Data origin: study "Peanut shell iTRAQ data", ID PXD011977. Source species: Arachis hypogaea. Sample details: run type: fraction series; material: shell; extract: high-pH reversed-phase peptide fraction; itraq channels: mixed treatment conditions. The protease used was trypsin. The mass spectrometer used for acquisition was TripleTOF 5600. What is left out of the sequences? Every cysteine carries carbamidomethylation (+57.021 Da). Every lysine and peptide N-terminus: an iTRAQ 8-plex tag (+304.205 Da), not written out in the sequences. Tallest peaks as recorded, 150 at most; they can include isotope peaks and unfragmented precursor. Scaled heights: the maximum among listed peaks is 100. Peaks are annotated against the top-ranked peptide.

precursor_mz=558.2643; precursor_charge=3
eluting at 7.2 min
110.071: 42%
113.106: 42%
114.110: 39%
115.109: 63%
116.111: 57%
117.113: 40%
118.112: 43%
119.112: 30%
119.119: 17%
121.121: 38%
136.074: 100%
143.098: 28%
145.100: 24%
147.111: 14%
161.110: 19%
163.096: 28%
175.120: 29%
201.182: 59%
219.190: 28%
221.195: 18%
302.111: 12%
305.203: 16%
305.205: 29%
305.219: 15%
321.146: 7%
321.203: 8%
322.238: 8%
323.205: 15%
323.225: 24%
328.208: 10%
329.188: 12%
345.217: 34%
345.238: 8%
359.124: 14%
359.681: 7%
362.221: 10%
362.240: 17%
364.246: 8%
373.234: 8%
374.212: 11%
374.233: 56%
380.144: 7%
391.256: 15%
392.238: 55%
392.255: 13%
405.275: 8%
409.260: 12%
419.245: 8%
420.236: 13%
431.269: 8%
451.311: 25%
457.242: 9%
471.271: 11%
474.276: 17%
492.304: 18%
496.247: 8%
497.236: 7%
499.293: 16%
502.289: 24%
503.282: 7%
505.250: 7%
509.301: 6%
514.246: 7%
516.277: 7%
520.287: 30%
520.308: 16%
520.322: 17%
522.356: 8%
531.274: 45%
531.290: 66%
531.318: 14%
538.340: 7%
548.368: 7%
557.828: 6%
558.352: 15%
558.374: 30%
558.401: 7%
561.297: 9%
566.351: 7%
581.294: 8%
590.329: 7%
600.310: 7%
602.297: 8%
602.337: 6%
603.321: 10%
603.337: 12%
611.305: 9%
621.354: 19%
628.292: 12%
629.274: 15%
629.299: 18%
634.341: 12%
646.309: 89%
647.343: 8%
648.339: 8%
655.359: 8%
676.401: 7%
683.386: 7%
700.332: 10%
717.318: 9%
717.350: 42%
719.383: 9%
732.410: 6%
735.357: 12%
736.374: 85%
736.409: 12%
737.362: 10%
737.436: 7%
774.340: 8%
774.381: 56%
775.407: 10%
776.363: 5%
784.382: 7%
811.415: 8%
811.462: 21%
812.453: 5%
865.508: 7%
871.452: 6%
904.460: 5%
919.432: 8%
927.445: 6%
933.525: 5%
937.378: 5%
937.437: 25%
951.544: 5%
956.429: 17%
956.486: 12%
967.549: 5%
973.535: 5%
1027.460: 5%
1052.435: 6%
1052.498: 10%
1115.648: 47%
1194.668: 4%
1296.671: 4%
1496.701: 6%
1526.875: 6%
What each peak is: y1 = 175.12; y3 = 345.22; y4 = 474.28; y5 = 531.29; y6 = 646.31; y7 = 717.35; y8 = 774.38; y9 = 937.44; y10 = 1052.50; b1 = 392.24; b2 = 520.31; b3 = 621.35; b4 = 736.37; b6 = 956.49; y3-17 = 328.21; y4-17 = 457.24; y5-17 = 514.25; y6-18 = 628.29; y6-17 = 629.30; y7-17 = 700.33; y9-18 = 919.43; b2-18 = 502.29; b2-17 = 503.28; b3-18 = 603.34; b4-17 = 719.38; a1 = 364.25; a2 = 492.30; int N[Deamidated]GEG = 359.12; int TDY = 380.14; imm Y = 136.07; tag ion = 305.22; reporter = 113.11; reporter = 114.11; reporter = 115.11; reporter = 116.11; reporter = 117.11; reporter = 118.11; reporter = 119.11; reporter = 119.12; reporter = 121.12
ID: SQTDYGAN[Deamidated]GEGLR (0.99)
Calculated monoisotopic mass: 1671.8007 Da
Share of listed intensity explained: 49%
Order not shown by the fragments: G11-L12